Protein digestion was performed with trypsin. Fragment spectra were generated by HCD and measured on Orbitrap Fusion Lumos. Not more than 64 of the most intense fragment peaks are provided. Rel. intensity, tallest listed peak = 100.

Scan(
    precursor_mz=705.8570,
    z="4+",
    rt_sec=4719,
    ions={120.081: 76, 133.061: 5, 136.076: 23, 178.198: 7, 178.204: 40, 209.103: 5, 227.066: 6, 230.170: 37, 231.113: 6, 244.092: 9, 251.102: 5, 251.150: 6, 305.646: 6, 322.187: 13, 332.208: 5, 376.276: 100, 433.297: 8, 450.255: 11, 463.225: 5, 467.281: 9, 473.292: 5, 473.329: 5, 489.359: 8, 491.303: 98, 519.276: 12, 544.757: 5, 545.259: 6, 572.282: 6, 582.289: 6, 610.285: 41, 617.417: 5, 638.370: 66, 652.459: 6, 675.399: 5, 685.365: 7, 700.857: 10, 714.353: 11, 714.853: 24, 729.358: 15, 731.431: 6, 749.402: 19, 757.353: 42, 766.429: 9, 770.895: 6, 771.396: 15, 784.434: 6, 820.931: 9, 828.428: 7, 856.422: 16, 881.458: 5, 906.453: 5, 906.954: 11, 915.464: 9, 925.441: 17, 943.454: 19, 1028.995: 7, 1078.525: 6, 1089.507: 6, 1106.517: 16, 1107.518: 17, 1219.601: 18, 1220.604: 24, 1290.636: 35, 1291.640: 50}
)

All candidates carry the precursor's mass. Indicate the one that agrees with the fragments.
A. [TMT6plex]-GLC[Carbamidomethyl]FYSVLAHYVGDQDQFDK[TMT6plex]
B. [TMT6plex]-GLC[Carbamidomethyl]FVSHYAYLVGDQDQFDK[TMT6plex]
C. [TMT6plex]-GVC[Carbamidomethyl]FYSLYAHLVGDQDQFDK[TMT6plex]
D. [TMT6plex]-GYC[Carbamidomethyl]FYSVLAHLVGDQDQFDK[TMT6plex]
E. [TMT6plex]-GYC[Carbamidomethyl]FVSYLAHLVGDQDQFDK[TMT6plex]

Answer: E
Matches among the b and y ions: 7 for A, 8 for B, 12 for C, 14 for D and 16 for E.

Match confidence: confident
Identified fragments: {"y1": 376.276, "y2": 491.303, "imm F": 120.081, "y3": 638.370, "b9 isotope": 1291.640, "b4": 757.353, "b3": 610.285, "whole tag": 230.170, "b9": 1290.636, "b8 isotope": 1220.604, "imm Y": 136.076, "y4-NH3": 749.402, "b6": 943.454, "b8": 1219.601, "b6-H2O": 925.441, "y7-NH3": 1107.518, "b5": 856.422, "b7": 1106.517, "a4": 729.358, "internal LAH": 322.187, "b10++": 714.353, "b2": 450.255, "y4": 766.429, "a6": 915.464, "internal DQ": 244.092, "a5": 828.428, "a7": 1078.525, "a3": 582.289, "internal HL": 251.150, "b11++": 770.895, "internal AH": 209.103, "y5": 881.458, "y2-H2O": 473.292, "internal SY": 251.102, "b14++": 906.453}